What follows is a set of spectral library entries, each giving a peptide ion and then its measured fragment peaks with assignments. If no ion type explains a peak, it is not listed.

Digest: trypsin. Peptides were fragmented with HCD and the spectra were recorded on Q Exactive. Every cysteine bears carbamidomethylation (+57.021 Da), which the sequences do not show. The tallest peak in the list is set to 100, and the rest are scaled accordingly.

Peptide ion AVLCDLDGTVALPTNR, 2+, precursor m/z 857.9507
143.118 20 a(2)
171.112 26 b(2)
470.239 15 y(4)-NH3
487.261 100 y(4)
671.382 34 y(6)
770.448 24 y(7)
928.512 59 y(9)
1043.537 56 y(10)
1156.622 21 y(11)
1271.649 31 y(12)
1431.672 22 y(13)
Chance of being right: 0.90